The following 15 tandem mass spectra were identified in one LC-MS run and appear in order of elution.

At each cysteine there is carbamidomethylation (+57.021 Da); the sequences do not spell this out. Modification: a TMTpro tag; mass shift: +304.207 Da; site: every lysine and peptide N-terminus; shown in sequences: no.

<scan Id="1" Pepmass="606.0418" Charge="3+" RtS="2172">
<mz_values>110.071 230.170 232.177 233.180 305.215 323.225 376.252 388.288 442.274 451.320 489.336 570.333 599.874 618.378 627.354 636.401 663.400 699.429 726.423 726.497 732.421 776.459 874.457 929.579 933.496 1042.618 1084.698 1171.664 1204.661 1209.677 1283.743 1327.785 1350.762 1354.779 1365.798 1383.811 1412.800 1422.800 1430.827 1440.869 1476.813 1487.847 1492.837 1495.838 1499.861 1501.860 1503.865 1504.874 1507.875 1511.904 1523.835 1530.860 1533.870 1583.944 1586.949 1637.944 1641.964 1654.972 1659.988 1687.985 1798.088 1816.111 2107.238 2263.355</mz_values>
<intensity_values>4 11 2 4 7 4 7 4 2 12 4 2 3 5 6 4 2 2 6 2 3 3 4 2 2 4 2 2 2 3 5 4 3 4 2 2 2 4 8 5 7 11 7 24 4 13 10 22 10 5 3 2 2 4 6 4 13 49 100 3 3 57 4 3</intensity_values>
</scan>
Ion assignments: {"intact tag": 305.22, "b1": 376.25, "y1": 451.32, "b2": 489.34, "y5^2+": 599.87, "b3": 618.38, "b4": 732.42, "b6": 933.50, "y4": 1084.70, "y6": 1327.79, "b7": 1365.80, "y7": 1440.87, "parent": 1816.11}
Top hit: ALENSNKK (probable)
Calculated mass: 1815.1036 Da
Bond coverage: 6 of 7
Stretches of unproven order: S5-N6

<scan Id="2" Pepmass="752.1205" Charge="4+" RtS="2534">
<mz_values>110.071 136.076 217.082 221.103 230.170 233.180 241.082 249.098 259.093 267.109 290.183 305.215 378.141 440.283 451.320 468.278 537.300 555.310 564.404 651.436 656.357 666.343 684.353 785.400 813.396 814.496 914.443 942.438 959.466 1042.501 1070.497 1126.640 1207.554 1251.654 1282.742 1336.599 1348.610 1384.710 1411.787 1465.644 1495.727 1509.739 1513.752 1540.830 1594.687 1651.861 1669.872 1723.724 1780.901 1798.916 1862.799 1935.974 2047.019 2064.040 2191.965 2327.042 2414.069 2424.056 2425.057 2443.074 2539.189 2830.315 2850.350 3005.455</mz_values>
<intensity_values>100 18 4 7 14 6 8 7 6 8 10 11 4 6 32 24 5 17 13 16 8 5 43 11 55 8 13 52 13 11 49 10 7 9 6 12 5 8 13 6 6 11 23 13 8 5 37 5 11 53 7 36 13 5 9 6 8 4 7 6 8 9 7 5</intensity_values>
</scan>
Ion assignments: {"immonium H": 110.07, "immonium Y": 136.08, "int. SE": 217.08, "int. EE-H2O": 241.08, "int. HE-H2O": 249.10, "int. EE": 259.09, "int. HE": 267.11, "intact tag": 305.22, "a1": 440.28, "y1": 451.32, "b1": 468.28, "b2-H2O": 537.30, "b2": 555.31, "y2": 564.40, "y3": 651.44, "a3": 656.36, "b3-H2O": 666.34, "b3": 684.35, "a4": 785.40, "b4": 813.40, "y4": 814.50, "a5": 914.44, "b5": 942.44, "a6": 1042.50, "b6": 1070.50, "y7": 1126.64, "b7": 1207.55, "y8": 1282.74, "b8": 1336.60, "y9": 1411.79, "b9": 1465.64, "y10": 1540.83, "b10": 1594.69, "y11-H2O": 1651.86, "y11": 1669.87, "b11": 1723.72, "y12-H2O": 1780.90, "y12": 1798.92, "b12-NH3": 1862.80, "y13": 1935.97, "y14-NH3": 2047.02, "y14": 2064.04, "b15": 2191.97, "b17-H2O": 2424.06, "b17-NH3": 2425.06, "parent": 3005.46}
Top hit: YSEEEQHEEEERPTNYSIK (confident)
Calculated mass: 3004.4547 Da
Bond coverage: 16 of 18
Stretches of unproven order: P13-N15

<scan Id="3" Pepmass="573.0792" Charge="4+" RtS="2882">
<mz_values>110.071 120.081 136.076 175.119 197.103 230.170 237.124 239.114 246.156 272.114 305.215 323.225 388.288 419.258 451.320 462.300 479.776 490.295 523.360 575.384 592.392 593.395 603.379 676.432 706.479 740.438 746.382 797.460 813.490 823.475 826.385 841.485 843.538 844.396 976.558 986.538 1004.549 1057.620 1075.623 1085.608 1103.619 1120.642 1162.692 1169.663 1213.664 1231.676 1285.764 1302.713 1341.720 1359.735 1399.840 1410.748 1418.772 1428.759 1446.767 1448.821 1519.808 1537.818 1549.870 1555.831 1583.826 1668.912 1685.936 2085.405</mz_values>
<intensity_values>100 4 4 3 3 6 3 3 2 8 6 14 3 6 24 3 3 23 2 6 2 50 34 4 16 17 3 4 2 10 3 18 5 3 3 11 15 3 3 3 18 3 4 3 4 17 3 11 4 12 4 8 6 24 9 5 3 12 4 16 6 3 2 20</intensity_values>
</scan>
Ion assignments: {"immonium H": 110.07, "immonium Y": 136.08, "int. HT": 239.11, "intact tag": 305.22, "b1": 419.26, "y1": 451.32, "a2": 462.30, "b2": 490.30, "a3": 575.38, "y3": 593.40, "b3": 603.38, "y4": 706.48, "b4": 740.44, "a5": 813.49, "b5-H2O": 823.48, "b5": 841.49, "y5": 843.54, "a6": 976.56, "b6-H2O": 986.54, "b6": 1004.55, "a7": 1075.62, "b7-H2O": 1085.61, "b7": 1103.62, "y9-NH3": 1169.66, "b8-H2O": 1213.66, "b8": 1231.68, "y10": 1285.76, "b9": 1302.71, "b10-H2O": 1341.72, "b10": 1359.74, "a11": 1418.77, "b11-H2O": 1428.76, "b11": 1446.77, "y11": 1448.82, "y12": 1549.87, "a12": 1555.83, "b12": 1583.83, "y13-H2O": 1668.91}
Top hit: NAIHTYVQAGSHIAAK (confident)
Calculated mass: 2288.2886 Da
Bond coverage: 14 of 15
Stretches of unproven order: none

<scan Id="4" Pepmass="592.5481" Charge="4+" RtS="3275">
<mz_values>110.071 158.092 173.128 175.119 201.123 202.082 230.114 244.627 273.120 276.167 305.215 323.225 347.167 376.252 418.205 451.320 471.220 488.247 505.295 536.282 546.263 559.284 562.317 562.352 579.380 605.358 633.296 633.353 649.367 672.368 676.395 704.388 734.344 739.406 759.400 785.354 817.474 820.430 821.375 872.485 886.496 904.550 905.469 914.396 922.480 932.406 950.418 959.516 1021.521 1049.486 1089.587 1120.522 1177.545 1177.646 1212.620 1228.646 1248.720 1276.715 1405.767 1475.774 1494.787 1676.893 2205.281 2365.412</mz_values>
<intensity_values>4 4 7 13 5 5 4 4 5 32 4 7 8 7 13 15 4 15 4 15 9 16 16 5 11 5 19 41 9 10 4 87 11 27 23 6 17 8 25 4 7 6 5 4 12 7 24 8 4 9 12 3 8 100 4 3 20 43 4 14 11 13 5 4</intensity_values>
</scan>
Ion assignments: {"y1-NH3": 158.09, "int. LS-CO": 173.13, "y1": 175.12, "int. LS": 201.12, "int. SN": 202.08, "int. ATG": 230.11, "y2-NH3": 273.12, "intact tag": 305.22, "y3": 347.17, "b1": 376.25, "y4": 418.21, "b2": 505.30, "y5": 546.26, "b3": 562.32, "a4": 605.36, "y6": 633.30, "b4": 633.35, "a5": 676.40, "b5": 704.39, "y7": 734.34, "b6": 817.47, "y8": 821.38, "b7-H2O": 886.50, "y9-H2O": 932.41, "y9": 950.42, "y10": 1049.49, "b9": 1089.59, "y11": 1120.52, "y12": 1177.55}
Top hit: AEGAALSNATGAVESTSQAGDR (confident)
Calculated mass: 2366.1634 Da
Bond coverage: 18 of 21
Stretches of unproven order: S7-A9, G20-D21

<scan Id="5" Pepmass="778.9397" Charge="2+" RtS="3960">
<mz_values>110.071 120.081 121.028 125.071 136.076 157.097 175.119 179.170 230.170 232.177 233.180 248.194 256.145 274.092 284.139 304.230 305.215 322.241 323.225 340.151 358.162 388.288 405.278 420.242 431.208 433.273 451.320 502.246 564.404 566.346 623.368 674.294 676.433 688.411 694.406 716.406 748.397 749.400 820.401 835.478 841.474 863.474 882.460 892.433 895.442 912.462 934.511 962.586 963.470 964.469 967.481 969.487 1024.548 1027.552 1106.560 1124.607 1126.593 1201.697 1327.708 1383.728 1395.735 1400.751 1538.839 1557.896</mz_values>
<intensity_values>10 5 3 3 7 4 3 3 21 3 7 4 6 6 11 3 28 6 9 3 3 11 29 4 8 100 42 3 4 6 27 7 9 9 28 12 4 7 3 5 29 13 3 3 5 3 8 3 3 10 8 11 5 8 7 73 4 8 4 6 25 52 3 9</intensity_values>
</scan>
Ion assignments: {"immonium F": 120.08, "int. PW-CO": 256.15, "int. PW": 284.14, "intact tag": 305.22, "a1": 405.28, "int. PWF": 431.21, "b1": 433.27, "y1": 451.32, "int. PWFA": 502.25, "y2": 566.35, "y3": 623.37, "int. PWFAGD": 674.29, "a3": 688.41, "y4": 694.41, "b3": 716.41, "a4": 835.48, "y5": 841.47, "b4": 863.47, "b5": 934.51, "y6": 1027.55, "b7": 1106.56, "y7": 1124.61}
Top hit: QPWFAGDK (confident)
Calculated mass: 1555.8644 Da
Bond coverage: 7 of 7
Stretches of unproven order: none

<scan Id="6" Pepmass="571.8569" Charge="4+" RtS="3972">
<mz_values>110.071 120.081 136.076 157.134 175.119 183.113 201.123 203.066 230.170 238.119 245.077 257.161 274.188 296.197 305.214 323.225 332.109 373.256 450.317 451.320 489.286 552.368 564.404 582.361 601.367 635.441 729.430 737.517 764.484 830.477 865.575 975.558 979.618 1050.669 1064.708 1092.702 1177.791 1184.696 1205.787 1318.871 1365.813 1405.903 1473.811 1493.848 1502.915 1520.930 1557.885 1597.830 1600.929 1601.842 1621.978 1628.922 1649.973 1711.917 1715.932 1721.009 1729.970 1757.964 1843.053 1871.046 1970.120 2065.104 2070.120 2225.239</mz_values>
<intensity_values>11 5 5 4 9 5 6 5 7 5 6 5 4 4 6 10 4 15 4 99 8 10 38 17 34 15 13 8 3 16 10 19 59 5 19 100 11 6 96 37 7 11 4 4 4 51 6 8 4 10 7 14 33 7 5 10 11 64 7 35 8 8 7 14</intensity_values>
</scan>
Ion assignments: {"int. LS-H2O": 183.11, "int. LS": 201.12, "int. SD": 203.07, "int. DE": 245.08, "intact tag": 305.21, "int. SDE": 332.11, "y1": 451.32, "y2": 564.40, "y3": 635.44, "b1": 737.52, "y4": 764.48, "b2": 865.58, "b3": 979.62, "a4": 1064.71, "b4": 1092.70, "a5": 1177.79, "b5": 1205.79, "b6": 1318.87, "b7": 1405.90, "b8-H2O": 1502.92, "b8": 1520.93, "a9": 1621.98, "b9": 1649.97, "b10": 1721.01}
Top hit: KQNLILSDEAIK (confident)
Calculated mass: 2283.3984 Da
Bond coverage: 11 of 11
Stretches of unproven order: none

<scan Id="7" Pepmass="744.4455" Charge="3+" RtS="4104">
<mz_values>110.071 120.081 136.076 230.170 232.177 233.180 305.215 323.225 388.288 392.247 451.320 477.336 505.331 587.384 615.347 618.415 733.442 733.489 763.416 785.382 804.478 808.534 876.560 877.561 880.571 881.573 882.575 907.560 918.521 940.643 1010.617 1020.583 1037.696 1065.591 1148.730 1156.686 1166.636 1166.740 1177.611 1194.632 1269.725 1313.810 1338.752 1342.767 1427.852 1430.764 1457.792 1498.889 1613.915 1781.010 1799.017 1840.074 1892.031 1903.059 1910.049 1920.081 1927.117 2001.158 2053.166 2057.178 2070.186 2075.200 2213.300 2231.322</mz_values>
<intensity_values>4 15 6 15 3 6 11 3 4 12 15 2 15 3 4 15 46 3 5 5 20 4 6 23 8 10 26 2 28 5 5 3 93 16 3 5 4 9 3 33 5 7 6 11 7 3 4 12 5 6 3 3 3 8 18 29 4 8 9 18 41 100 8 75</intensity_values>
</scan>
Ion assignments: {"immonium F": 120.08, "intact tag": 305.22, "b1": 392.25, "y1": 451.32, "a2": 477.34, "b2": 505.33, "int. PGK": 587.38, "b3": 618.42, "b4": 733.44, "b5": 804.48, "b6": 918.52, "y3": 940.64, "y4": 1037.70, "b7": 1065.59, "y5-H2O": 1148.73, "a8": 1166.64, "y5": 1166.74, "b8-NH3": 1177.61, "b8": 1194.63, "y6": 1313.81, "y7": 1427.85, "y8": 1498.89, "y9": 1613.92, "b11": 1781.01, "y11": 1840.07, "parent": 2231.32}
Top hit: SLLDANFEPGKK (confident)
Calculated mass: 2230.3143 Da
Bond coverage: 10 of 11
Stretches of unproven order: G10-K11

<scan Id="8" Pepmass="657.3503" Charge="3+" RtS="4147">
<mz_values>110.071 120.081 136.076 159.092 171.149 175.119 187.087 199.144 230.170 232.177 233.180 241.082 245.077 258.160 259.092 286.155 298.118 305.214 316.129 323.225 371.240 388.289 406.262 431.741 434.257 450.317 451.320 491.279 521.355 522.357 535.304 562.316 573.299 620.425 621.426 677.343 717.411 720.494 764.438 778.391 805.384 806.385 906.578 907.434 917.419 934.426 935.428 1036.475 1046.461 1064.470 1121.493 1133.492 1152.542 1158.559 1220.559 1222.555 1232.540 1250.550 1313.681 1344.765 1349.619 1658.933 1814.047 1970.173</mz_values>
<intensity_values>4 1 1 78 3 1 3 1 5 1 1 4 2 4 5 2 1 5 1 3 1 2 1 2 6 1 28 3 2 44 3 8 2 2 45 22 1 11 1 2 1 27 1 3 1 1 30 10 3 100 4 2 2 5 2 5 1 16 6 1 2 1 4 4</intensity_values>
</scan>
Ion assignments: {"immonium W": 159.09, "int. VV-CO": 171.15, "int. VV": 199.14, "int. EE-H2O": 241.08, "int. DE": 245.08, "int. WV-CO": 258.16, "int. EE": 259.09, "int. WV": 286.16, "int. EW-H2O": 298.12, "intact tag": 305.21, "int. EW": 316.13, "a1": 406.26, "b1": 434.26, "y1": 451.32, "b2": 491.28, "y2": 522.36, "b3": 562.32, "y3": 621.43, "b4": 677.34, "y4": 720.49, "a5": 778.39, "b5": 806.39, "y5": 906.58, "a6": 907.43, "b6-H2O": 917.42, "b6": 935.43, "a7": 1036.48, "b7-H2O": 1046.46, "b7": 1064.47, "a8": 1222.56, "b8-H2O": 1232.54, "b8": 1250.55, "b9": 1349.62}
Top hit: EGADEEEWVVAK (confident)
Calculated mass: 1969.0290 Da
Bond coverage: 11 of 11
Stretches of unproven order: none

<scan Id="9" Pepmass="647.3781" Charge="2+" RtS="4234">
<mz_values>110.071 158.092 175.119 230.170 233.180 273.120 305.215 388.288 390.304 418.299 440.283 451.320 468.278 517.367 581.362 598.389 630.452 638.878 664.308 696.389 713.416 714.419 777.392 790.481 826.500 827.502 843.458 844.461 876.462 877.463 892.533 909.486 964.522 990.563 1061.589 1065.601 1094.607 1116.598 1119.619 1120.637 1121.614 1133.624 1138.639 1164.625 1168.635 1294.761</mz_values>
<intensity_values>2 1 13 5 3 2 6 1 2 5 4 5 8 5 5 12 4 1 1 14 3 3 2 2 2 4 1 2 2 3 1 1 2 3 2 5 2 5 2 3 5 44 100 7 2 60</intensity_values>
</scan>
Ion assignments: {"y1-NH3": 158.09, "y1": 175.12, "y2-NH3": 273.12, "intact tag": 305.22, "a1": 390.30, "b1": 418.30, "b2": 517.37, "b3": 630.45, "y5": 664.31, "y6": 777.39, "b4": 790.48, "y7": 876.46}
Top hit: IVLCTLDR (probable)
Calculated mass: 1292.7447 Da
Bond coverage: 5 of 7
Stretches of unproven order: T5-D7

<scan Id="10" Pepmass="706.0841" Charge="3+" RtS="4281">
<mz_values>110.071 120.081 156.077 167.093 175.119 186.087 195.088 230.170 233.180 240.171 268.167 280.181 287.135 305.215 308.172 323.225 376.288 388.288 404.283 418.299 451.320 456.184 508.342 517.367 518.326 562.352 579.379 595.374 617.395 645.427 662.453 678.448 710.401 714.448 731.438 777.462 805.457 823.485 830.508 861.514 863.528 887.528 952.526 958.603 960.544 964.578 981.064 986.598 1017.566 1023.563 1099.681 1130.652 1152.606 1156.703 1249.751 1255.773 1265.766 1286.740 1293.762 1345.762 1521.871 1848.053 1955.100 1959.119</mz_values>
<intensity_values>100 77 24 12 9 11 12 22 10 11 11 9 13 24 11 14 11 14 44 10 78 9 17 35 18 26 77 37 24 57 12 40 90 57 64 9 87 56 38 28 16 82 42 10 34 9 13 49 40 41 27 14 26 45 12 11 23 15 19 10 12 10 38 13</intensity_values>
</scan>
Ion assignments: {"immonium H": 110.07, "int. GH-CO": 167.09, "int. GH": 195.09, "intact tag": 305.22, "int. LGH": 308.17, "a1": 376.29, "b1": 404.28, "y1": 451.32, "y2": 508.34, "b2": 518.33, "y3": 595.37, "b3": 617.40, "y4": 710.40, "b4": 731.44, "y5": 823.49, "b5": 830.51, "b6": 887.53, "a7": 958.60, "y6": 960.54, "b7": 986.60, "y7": 1017.57, "b8": 1099.68, "y8": 1130.65, "b9": 1156.70, "a10": 1265.77, "y10": 1286.74, "b10": 1293.76, "b12": 1521.87}
Top hit: VNVNVGVLGHIDSGK (confident)
Calculated mass: 2115.2297 Da
Bond coverage: 14 of 14
Stretches of unproven order: none

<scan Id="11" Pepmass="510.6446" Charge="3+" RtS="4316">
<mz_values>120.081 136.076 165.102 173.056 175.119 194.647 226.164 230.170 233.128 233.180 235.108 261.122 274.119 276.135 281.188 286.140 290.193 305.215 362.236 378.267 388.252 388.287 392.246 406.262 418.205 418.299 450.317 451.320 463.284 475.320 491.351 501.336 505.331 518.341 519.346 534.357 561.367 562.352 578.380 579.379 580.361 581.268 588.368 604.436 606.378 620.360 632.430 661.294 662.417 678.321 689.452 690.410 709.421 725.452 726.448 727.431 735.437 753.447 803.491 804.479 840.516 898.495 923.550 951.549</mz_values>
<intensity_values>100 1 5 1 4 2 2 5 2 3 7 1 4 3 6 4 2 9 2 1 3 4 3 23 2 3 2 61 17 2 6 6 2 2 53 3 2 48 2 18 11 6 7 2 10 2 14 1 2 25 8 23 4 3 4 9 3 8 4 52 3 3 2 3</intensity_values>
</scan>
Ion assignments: {"immonium F": 120.08, "int. GD": 173.06, "y1^2+": 226.16, "int. FQ": 276.14, "int. IGD": 286.14, "y2^2+": 290.19, "intact tag": 305.22, "a1": 378.27, "b1": 406.26, "y1": 451.32, "a2": 491.35, "b2-H2O": 501.34, "b2": 519.35, "y2-H2O": 561.37, "y2-NH3": 562.35, "y2": 579.38, "a3": 604.44, "b3": 632.43, "b4": 689.45, "y3-NH3": 709.42, "y3": 726.45, "b5": 804.48, "y5": 898.50, "a6": 923.55, "b6": 951.55}
Top hit: TIIGDFQK (confident)
Calculated mass: 1528.9110 Da
Bond coverage: 7 of 7
Stretches of unproven order: none

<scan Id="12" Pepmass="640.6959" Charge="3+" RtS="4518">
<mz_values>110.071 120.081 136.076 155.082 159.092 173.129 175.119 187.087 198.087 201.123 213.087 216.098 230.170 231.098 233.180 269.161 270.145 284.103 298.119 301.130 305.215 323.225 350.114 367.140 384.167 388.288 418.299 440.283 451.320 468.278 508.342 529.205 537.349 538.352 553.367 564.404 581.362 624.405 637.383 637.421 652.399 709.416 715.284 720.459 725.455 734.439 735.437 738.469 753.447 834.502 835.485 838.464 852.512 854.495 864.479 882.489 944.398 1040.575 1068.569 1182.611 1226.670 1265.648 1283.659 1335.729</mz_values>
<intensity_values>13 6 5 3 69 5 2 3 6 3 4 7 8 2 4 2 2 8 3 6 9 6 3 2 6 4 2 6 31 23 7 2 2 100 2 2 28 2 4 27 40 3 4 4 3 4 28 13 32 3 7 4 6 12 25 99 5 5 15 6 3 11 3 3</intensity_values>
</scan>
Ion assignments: {"immonium Y": 136.08, "immonium W": 159.09, "int. TV-CO": 173.13, "int. NT-H2O": 198.09, "int. TV": 201.12, "int. TE-H2O": 213.09, "int. NT": 216.10, "int. TE": 231.10, "int. WN": 301.13, "intact tag": 305.22, "a1": 440.28, "y1": 451.32, "b1": 468.28, "y2": 538.35, "a2": 553.37, "b2": 581.36, "a3": 624.41, "y3": 637.42, "b3": 652.40, "y4-H2O": 720.46, "a4": 725.46, "b4-H2O": 735.44, "y4": 738.47, "b4": 753.45, "y5-H2O": 834.50, "y5-NH3": 835.49, "y5": 852.51, "a5": 854.50, "b5-H2O": 864.48, "b5": 882.49, "a6": 1040.58, "b6": 1068.57, "b7": 1182.61, "b8-H2O": 1265.65, "b8": 1283.66}
Top hit: YLATEWNTVSK (confident)
Calculated mass: 1919.0650 Da
Bond coverage: 10 of 10
Stretches of unproven order: none

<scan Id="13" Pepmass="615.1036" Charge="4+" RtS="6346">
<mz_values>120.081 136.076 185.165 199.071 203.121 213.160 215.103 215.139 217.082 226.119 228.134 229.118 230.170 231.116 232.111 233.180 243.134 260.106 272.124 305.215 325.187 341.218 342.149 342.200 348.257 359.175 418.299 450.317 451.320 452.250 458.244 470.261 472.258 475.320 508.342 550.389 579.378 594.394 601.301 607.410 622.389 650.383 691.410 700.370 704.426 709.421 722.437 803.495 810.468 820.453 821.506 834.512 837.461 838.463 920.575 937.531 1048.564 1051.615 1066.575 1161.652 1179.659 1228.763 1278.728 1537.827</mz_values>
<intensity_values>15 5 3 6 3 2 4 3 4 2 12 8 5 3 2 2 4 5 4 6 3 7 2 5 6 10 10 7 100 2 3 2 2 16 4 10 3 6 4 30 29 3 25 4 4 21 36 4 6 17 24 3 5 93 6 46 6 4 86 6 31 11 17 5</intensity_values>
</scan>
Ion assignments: {"immonium F": 120.08, "int. LV-CO": 185.17, "int. SE-H2O": 199.07, "int. MV-CO": 203.12, "int. LV": 213.16, "int. VD": 215.10, "int. EL-CO": 215.14, "int. SE": 217.08, "int. VQ": 228.13, "int. EV": 229.12, "int. MV": 231.12, "int. QM-CO": 232.11, "int. EL": 243.13, "int. QM": 260.11, "int. VDG": 272.12, "intact tag": 305.22, "int. LVQ": 341.22, "int. VEL": 342.20, "int. VQM": 359.18, "b1": 418.30, "y1": 451.32, "int. VQMV": 458.24, "int. ELVQ": 470.26, "int. LVQM": 472.26, "b2": 475.32, "y2": 550.39, "a3": 594.39, "y3": 607.41, "b3": 622.39, "b4-H2O": 691.41, "y4-H2O": 704.43, "b4": 709.42, "y4": 722.44, "y5-H2O": 803.50, "y12^2+": 810.47, "b5-H2O": 820.45, "y5": 821.51, "b5": 838.46, "y6": 920.58, "b6": 937.53, "b7-H2O": 1048.56, "y7": 1051.62, "b7": 1066.58, "b8-H2O": 1161.65, "b8": 1179.66, "b9": 1278.73, "b11": 1537.83}
Top hit: LGFSEVELVQMVVDGVK (confident)
Calculated mass: 2456.3846 Da
Bond coverage: 16 of 16
Stretches of unproven order: none

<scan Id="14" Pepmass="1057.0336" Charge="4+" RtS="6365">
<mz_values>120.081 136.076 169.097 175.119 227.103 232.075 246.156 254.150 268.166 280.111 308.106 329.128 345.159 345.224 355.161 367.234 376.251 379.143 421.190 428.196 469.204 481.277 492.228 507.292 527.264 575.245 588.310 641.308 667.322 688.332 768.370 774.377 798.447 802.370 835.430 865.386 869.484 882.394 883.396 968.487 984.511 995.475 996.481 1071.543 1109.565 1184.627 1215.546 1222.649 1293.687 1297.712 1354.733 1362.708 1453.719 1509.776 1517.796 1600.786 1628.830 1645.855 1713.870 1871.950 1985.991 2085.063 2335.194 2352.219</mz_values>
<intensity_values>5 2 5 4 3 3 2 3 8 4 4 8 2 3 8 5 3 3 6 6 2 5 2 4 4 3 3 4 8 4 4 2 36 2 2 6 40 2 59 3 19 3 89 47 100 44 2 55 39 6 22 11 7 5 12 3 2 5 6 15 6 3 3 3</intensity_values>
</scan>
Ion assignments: {"immonium F": 120.08, "immonium Y": 136.08, "int. PA": 169.10, "y1": 175.12, "int. PE": 227.10, "int. AC": 232.08, "y2": 246.16, "int. PAV": 268.17, "int. CF-CO": 280.11, "int. CF": 308.11, "int. CPA": 329.13, "int. LAC": 345.16, "y3": 345.22, "int. PEQ": 355.16, "int. PAVV": 367.23, "b1": 376.25, "int. ACF": 379.14, "int. CFI": 421.19, "int. CPAV": 428.20, "int. NPEQ": 469.20, "int. PAVVN": 481.28, "int. LACF": 492.23, "b2": 507.29, "y10-H2O^2+": 527.26, "int. PEQYG": 575.25, "y5": 588.31, "b3": 667.32, "int. PEQYGI": 688.33, "b4": 768.37, "y7": 798.45, "b5-H2O": 865.39, "y8": 869.48, "b5": 883.40, "a6": 968.49, "y9": 984.51, "b6": 996.48, "y10": 1071.54, "b7": 1109.57, "y11": 1184.63, "b8": 1222.65, "b9": 1293.69, "y12": 1297.71, "y13": 1354.73, "b10": 1453.72, "y14": 1517.80, "b11": 1600.79, "y15-NH3": 1628.83, "y15": 1645.86, "b12": 1713.87, "y17": 1871.95, "y18": 1985.99, "y19": 2085.06, "y22-NH3": 2335.19, "y22": 2352.22}
Top hit: AMCTDLLLACFICPAVVNPEQYGIISDAPINEVAR (confident)
Calculated mass: 4224.1052 Da
Bond coverage: 29 of 34
Stretches of unproven order: P14-V16, P19-E20, P29-I30, N31-E32

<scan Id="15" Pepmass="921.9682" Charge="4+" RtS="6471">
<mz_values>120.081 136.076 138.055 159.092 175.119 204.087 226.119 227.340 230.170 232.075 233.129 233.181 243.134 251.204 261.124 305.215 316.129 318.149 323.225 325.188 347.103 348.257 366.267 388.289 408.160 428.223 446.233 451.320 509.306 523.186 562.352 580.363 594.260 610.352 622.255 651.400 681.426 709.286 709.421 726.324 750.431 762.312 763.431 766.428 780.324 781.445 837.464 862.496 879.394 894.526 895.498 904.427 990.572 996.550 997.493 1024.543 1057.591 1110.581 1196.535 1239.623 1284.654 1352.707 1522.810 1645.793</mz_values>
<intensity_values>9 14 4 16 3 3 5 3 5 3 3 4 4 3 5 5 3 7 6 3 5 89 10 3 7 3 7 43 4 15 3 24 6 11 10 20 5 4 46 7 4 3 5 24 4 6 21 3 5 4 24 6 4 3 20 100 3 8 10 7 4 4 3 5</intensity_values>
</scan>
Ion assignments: {"immonium F": 120.08, "immonium Y": 136.08, "immonium W": 159.09, "int. CA": 232.08, "int. PY-CO": 233.13, "int. LE": 243.13, "int. PY": 261.12, "intact tag": 305.22, "int. WE": 316.13, "int. LM[Oxidation]G": 318.15, "int. CAD": 347.10, "int. PYM[Oxidation]": 408.16, "y1": 451.32, "b2": 509.31, "int. PYM[Oxidation]D": 523.19, "y2-H2O": 562.35, "y2": 580.36, "b3": 610.35, "int. PYM[Oxidation]DV": 622.26, "y3": 651.40, "a4": 681.43, "int. PYM[Oxidation]DVS": 709.29, "b4": 709.42, "y4": 766.43, "y5": 837.46, "b5": 895.50, "a6": 996.55, "y6": 997.49, "b6": 1024.54, "y7": 1110.58, "y8": 1239.62, "b8": 1284.65, "y9": 1352.71, "y11": 1522.81, "b11": 1645.79}
Top hit: GFTVWEPYM[Oxidation]DVSAVLM[Oxidation]GLLELCADAEK (confident)
Calculated mass: 3683.8422 Da
Bond coverage: 17 of 26
Stretches of unproven order: G1-F2, P7-Y8, M9-V11, S12-M16, G17-L18

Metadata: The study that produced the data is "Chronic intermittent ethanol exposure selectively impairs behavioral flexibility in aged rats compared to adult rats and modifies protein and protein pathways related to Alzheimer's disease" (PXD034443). The biological material was derived from Rattus norvegicus. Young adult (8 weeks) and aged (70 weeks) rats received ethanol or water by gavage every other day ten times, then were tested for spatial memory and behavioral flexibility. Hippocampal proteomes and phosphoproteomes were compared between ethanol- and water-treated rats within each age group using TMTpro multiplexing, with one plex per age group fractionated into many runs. Experimental condition: material: hippocampus; time: young adult (8 weeks old at start); tmt mix: ethanol gavage and water gavage rats; fraction: 11. For digestion, trypsin was used. Instrument = Q Exactive HF.